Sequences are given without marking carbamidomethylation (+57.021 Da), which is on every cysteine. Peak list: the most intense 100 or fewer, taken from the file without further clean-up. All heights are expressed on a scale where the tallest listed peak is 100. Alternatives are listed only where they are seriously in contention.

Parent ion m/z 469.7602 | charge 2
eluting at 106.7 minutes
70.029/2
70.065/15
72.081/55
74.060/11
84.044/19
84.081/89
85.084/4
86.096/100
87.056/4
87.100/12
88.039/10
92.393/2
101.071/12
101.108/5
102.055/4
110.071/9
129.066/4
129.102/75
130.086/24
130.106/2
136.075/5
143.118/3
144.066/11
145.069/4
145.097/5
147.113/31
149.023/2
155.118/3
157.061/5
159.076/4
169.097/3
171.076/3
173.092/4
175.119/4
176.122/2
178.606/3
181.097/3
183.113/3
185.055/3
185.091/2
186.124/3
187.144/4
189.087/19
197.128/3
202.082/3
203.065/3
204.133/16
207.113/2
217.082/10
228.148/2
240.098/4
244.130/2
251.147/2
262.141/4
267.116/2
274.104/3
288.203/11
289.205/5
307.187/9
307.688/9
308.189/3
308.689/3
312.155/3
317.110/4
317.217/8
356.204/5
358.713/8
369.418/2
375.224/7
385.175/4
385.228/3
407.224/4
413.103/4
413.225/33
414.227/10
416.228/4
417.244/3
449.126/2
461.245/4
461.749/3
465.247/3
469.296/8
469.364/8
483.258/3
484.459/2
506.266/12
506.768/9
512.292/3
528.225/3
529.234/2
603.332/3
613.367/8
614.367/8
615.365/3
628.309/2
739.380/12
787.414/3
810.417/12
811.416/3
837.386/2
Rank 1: KAAGMYLGK - highly likely, 95%
Modified residues: none
Calculated monoisotopic mass: 937.5055 Da
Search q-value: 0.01
Measured neutral mass: 937.506 Da
Order not fixed by the main ion series: A3-Y6
Fragment assignments:
* 147.113 = y1
* 204.133 = y2
* 317.217 = y3
* 739.380 = y7
* 810.417 = y8
* 129.102 = y1-H2O
* 130.086 = y1-NH3
* 186.124 = y2-H2O
* 183.113 = b2-NH3
* 101.108 = a1
* 461.245 = precursor-NH3++
* 84.081 = Imm-K-NH3
* 86.096 = Imm-L/I
* 136.075 = Imm-Y
* 85.084 = Imm-K-NH3 iso1
* 87.100 = Imm-L/I iso1
* 130.106 = y1-H2O iso1
* 461.749 = precursor-NH3++ iso1
* 811.416 = y8 iso1

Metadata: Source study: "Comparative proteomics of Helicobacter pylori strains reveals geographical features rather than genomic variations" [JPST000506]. Sample details: organism: Helicobacter pylori. Proteolysis was carried out with trypsin.